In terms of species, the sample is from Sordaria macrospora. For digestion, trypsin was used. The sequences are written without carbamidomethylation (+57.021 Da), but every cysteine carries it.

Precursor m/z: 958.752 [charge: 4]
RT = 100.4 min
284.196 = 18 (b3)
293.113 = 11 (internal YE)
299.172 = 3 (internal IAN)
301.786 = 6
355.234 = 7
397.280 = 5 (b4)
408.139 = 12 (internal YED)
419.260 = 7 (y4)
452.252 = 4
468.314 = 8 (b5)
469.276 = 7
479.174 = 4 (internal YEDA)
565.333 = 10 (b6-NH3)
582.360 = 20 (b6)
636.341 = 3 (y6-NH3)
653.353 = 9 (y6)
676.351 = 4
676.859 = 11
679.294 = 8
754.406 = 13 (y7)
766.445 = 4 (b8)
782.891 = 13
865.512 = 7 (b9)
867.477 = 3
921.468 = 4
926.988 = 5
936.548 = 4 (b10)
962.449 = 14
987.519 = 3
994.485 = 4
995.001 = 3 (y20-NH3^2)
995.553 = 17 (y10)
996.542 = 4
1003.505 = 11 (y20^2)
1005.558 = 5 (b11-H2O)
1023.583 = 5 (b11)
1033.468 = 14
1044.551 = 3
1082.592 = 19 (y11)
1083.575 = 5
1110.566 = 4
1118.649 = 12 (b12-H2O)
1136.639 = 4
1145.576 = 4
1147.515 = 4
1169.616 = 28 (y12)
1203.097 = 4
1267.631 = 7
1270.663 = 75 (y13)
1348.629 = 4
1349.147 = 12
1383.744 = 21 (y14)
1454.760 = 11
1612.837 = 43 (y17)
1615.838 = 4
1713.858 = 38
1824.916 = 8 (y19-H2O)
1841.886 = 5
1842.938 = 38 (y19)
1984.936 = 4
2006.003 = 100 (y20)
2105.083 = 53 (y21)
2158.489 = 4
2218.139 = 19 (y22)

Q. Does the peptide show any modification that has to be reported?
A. Negative.

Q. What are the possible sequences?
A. VAIIANPSVASLYEDALVYETGTAITSSGALTAYSGKK (high)

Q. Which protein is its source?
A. Phosphoenolpyruvate carboxykinase (ATP) (SMACR_00695, A0A8S8ZZC0), residues 68 to 105.

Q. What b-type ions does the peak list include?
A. b3, b4, b5, b6, b8, b9, b10 and b11.